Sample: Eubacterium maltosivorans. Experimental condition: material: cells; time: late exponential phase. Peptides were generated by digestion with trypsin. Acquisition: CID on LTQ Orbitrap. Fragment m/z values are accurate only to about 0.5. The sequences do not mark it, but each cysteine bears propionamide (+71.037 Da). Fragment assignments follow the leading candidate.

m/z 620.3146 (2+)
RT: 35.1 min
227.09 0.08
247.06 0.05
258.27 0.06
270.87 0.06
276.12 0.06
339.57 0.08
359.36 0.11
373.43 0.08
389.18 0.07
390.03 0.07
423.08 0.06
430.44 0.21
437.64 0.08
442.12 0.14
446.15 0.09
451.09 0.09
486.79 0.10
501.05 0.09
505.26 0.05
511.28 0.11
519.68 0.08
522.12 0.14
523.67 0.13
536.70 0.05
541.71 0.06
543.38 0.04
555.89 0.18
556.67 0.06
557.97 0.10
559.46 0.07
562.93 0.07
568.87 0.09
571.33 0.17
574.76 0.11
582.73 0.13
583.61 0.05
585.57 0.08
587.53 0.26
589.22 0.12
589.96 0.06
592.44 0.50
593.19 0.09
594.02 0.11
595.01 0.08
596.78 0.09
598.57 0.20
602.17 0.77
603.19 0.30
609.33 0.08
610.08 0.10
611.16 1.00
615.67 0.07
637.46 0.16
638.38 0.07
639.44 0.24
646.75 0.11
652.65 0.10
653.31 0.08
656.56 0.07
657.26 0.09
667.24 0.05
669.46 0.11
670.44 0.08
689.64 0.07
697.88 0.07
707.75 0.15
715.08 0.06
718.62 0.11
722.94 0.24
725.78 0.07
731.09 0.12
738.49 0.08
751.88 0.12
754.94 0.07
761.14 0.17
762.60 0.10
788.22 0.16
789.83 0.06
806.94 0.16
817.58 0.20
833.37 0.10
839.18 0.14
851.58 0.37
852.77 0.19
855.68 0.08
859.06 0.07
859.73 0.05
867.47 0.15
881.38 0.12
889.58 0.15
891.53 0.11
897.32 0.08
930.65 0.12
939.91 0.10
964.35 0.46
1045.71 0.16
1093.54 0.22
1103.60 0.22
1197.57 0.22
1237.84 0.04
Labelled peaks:
mz,ion
276.12,y2
389.18,y3
718.62,y6
817.58,y7
930.65,y8
1045.71,y9
523.67,y9 2+
851.58,b8
964.35,b9
1093.54,b10
258.27,y2-H2O
611.16,precursor-H2O 2+
852.77,b8 13C
Interpretation: HGDIVEAEIEK, confident, 99%
Mods: none | Monoisotopic mass: 1238.6143 Da | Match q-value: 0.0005 | Protein: FAA hydrolase family protein (CPZ25_011075, A0A4P9C8E9) | Precursor neutral mass: 1238.615 Da | Order not fixed by the main ion series: H1-G2, E6-E8